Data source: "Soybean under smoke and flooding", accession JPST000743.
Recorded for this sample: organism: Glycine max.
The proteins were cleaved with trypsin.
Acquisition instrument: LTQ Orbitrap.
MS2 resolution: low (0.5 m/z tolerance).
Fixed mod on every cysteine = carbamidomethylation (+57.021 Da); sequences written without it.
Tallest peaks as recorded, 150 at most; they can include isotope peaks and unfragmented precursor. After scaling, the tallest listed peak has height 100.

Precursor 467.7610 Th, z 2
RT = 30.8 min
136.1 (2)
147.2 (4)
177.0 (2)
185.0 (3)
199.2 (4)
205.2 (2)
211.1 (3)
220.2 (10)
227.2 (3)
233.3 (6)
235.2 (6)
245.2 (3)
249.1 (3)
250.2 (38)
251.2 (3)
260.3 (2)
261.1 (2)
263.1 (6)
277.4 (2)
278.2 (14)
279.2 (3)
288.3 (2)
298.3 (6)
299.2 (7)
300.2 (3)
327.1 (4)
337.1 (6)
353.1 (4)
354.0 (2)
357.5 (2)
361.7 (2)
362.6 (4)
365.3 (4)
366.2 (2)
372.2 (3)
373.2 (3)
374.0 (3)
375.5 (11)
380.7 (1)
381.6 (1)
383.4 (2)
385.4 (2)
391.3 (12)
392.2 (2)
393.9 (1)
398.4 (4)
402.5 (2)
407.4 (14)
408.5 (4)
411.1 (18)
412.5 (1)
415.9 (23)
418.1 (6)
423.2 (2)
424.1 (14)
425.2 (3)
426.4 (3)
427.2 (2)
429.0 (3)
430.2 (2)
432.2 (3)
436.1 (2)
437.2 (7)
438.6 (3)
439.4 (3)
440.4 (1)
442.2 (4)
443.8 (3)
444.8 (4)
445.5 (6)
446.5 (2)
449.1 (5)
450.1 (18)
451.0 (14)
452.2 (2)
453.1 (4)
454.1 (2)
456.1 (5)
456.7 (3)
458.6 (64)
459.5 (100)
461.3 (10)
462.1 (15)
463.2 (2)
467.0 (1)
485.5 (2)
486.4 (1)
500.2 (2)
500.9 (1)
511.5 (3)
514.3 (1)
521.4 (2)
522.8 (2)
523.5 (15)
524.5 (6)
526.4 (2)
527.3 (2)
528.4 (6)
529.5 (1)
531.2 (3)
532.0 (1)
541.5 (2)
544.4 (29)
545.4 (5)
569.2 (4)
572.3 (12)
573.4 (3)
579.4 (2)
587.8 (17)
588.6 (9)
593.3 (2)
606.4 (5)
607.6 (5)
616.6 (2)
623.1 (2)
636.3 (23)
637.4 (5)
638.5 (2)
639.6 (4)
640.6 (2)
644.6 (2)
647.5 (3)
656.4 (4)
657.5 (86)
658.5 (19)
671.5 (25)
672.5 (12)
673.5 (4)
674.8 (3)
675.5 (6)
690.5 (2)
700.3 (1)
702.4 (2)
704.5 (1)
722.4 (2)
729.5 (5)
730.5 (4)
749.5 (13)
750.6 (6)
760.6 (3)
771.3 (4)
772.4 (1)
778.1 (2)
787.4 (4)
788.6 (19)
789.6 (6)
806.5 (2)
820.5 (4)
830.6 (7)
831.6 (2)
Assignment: NYLHFIK - confident
Mass error: +0.2 ppm
Bonds covered: 6 of 6
Measured neutral mass: 933.507 Da
Peaks accounted for: 147.2 -> y1; 407.4 -> y3; 544.4 -> y4; 657.5 -> y5; 820.5 -> y6; 411.1 -> y6^2+; 278.2 -> b2; 391.3 -> b3; 675.5 -> b5; 788.6 -> b6; 250.2 -> a2; 458.6 -> prec-18^2+; 392.2 -> b3 isotope; 408.5 -> y3 isotope; 545.4 -> y4 isotope; 658.5 -> y5 isotope; 789.6 -> b6 isotope